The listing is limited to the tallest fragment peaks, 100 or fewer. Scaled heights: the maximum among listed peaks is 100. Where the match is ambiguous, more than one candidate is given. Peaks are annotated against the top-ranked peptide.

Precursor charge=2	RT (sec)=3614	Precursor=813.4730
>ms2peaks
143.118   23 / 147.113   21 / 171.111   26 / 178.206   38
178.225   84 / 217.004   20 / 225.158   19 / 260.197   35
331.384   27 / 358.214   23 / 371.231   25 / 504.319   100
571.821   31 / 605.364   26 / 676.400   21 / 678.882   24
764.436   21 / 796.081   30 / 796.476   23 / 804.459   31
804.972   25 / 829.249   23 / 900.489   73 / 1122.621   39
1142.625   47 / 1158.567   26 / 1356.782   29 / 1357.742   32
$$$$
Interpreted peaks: 147.11 y1 +K | 260.20 y2 +L | 504.32 y4 +PF | 605.36 y5 +T | 676.40 y6 +A | 900.49 y8 +HS | 1142.63 y9 +K[+114.0429] | 571.82 y9++ | 1356.78 y11 +TL | 678.88 y11++ | 171.11 b2 +GL | 371.23 b4 +VT | 1122.62 b10 | 143.12 a2 | 804.46 parent-H2O++ | 804.97 parent-NH3++ | 358.21 int. PFL
Leading candidate: GLVTLK[+114.0429]HSATPFLK, probability 0.99
PTMs: a diglycine remnant of ubiquitin on K6
Precursor mass error: +0.8 ppm
Intensity explained: 64%
Taxon: Homo sapiens

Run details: The sample analysed here came from Homo sapiens. Conditions of this sample: strain: HEK293T; material: cells; genotype: mysterin RING finger and ATPase mutant (H4014N/K2426A/K2775A) overexpression; extract: K-ε-GG ubiquitin remnant peptide enrichment. Cleavage enzyme: trypsin. Note that the data were acquired on Orbitrap Fusion Lumos with HCD fragmentation.